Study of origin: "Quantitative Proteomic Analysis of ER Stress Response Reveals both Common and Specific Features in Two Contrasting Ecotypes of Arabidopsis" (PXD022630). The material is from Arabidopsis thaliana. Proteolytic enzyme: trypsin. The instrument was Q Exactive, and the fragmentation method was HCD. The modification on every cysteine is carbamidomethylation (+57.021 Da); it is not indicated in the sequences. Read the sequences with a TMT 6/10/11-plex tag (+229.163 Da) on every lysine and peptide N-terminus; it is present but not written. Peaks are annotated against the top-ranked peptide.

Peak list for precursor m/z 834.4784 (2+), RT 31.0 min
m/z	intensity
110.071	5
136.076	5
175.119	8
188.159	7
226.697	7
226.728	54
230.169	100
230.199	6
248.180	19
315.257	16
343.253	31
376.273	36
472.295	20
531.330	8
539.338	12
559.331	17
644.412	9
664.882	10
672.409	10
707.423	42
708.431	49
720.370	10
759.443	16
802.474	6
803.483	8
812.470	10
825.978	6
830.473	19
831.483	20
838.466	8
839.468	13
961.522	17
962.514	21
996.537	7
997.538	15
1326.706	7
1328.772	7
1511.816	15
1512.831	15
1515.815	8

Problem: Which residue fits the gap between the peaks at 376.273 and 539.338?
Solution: gap=163.065; residue=tyrosine (Y); residue mass=163.063

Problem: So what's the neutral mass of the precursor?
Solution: It is 1666.942 Da, since (m/z − 1.00728) × 2 gives that value.

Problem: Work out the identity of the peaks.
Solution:
376.273  y1
539.338  y2
707.423  y4
838.466  y5
996.537  y7
343.253  b1
472.295  b2
559.331  b3
672.409  b4
759.443  b5
830.473  b6
961.522  b7
812.470  b6-H2O
315.257  a1
531.330  a3
644.412  a4
802.474  a6
136.076  Imm-Y
230.169  intact tag

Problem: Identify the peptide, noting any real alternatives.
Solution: LESISAMPAYK (90%)